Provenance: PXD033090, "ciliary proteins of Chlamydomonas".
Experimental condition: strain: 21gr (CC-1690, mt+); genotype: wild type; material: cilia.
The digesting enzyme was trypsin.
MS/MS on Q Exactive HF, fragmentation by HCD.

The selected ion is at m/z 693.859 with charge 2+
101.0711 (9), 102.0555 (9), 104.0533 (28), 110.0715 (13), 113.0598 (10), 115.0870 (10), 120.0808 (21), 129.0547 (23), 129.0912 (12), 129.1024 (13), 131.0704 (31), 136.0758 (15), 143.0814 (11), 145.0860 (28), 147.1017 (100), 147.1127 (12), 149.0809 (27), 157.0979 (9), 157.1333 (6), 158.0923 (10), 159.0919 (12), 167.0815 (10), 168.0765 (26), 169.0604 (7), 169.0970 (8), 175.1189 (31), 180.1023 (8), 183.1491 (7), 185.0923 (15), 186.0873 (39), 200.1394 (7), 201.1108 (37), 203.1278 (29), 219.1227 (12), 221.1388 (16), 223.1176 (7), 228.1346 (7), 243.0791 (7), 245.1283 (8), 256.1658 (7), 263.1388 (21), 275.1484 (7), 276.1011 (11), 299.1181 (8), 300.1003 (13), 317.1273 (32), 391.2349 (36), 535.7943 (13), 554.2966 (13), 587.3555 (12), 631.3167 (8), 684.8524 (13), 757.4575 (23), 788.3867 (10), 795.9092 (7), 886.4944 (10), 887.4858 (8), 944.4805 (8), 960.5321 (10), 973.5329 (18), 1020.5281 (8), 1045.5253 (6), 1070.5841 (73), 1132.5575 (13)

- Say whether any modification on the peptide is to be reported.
  None.

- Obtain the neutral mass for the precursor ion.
  The neutral mass is 1385.703 Da, from (m/z − 1.00728) × 2.

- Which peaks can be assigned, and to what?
  y10 at 1070.5841; b2 at 186.0873; b3 at 317.1273; y1 at 175.1189; M immonium at 104.0533; b2-H2O at 168.0765; y7 at 757.4575; y9 at 973.5329; y10^2 at 535.7943; b3-NH3 at 300.1003; prec-H2O^2 at 684.8524; y5 at 587.3555; y8 at 886.4944; a2 at 158.0923; a1 at 101.0711; E immonium at 102.0555; b3-H2O at 299.1181; b2-NH3 at 169.0604; int. GLG at 228.1346

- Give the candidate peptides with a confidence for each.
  {"QGMPSEGLGLLER": "99%"}